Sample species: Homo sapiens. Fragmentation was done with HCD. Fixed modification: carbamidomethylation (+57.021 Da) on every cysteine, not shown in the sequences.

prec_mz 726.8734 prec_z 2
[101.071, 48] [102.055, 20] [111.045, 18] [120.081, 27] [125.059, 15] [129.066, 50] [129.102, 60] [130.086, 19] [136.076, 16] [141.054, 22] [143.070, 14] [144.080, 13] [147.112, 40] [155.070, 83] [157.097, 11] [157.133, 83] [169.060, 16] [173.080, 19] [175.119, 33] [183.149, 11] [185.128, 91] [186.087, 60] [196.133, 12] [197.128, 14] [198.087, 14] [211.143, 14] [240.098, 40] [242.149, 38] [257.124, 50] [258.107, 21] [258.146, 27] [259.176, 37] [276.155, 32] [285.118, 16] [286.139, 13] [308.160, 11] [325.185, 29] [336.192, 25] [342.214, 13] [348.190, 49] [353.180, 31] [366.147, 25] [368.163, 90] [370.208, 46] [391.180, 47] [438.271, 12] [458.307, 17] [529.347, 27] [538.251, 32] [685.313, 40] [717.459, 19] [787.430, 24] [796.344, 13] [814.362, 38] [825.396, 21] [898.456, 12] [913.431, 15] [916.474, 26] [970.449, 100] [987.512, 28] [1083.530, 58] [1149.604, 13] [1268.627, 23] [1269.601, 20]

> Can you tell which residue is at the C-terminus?
Lysine, written K.

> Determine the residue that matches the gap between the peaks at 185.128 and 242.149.
The difference is 57.021, which corresponds to glycine (G), residue mass 57.021.

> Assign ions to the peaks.
147.112: y1
276.155: y2
391.180: y3
538.251: y4
685.313: y5
814.362: y6
913.431: y7
970.449: y8
1083.530: y9
1268.627: y11
185.128: b2
242.149: b3
370.208: b4
129.102: y1-H2O
130.086: y1-NH3
258.146: y2-H2O
796.344: y6-H2O
353.180: b4-NH3
898.456: b9-NH3
157.133: a2
342.214: a4
129.066: internal AG
157.097: internal GV
186.087: internal GQ
257.124: internal AGQ
286.139: internal GVE
101.071: immonium Q
102.055: immonium E
120.081: immonium F

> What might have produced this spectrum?
LAGQLGVEFFDEK 0.99